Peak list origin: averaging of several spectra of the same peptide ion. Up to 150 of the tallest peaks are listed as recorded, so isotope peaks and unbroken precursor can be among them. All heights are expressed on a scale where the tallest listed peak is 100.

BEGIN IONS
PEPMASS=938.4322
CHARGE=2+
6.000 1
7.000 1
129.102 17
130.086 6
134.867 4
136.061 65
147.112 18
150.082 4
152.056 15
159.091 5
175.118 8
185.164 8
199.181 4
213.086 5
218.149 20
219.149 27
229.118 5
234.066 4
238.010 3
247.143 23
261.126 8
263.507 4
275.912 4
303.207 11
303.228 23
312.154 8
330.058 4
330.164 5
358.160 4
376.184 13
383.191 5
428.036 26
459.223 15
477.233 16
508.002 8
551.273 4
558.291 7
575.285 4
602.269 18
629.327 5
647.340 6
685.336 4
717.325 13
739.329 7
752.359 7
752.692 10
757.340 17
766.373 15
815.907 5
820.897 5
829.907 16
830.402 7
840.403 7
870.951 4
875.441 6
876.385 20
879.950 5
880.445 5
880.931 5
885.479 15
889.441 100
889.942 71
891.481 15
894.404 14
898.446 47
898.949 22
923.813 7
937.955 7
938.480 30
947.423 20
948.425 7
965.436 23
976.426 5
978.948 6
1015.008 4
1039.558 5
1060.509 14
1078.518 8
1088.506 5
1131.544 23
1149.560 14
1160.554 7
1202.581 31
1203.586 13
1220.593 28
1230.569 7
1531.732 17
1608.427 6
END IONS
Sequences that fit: {"FVET(ph)VAALAHHEGMGAR": 0.99}
Modifications: phosphorylation on T4; Calculated mass: 1874.8499 Da; Bonds covered: 9 of 16; Source protein: Cytosine deaminase (codA, P25524); Taxon: Escherichia coli; Residues whose order the peaks leave open: F1-V2, T4-V5, H11-A16
Peak annotations: 175.118 y1 | 757.340 y7 | 894.404 y8 | 965.436 y9 | 1078.518 y10 | 1149.560 y11 | 575.285 y11 2+ | 1220.593 y12 | 247.143 b2 | 376.184 b3 | 602.269 y6-H2O | 739.329 y7-H2O | 876.385 y8-H2O | 947.423 y9-H2O | 1060.509 y10-H2O | 1131.544 y11-H2O | 1202.581 y12-H2O | 1531.732 y15-H3PO4 | 766.373 y15-H3PO4 2+ | 815.907 y16-H3PO4 2+ | 459.223 b4-H3PO4 | 558.291 b5-H3PO4 | 629.327 b6-H3PO4 | 219.149 a2 | 889.441 prec-H3PO4 2+ | 229.118 int(VE) | 889.942 prec-H3PO4 2+ 13C | 948.425 y9-H2O 13C | 1203.586 y12-H2O 13C

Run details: Material from Escherichia coli was analysed. Fragmentation | HCD.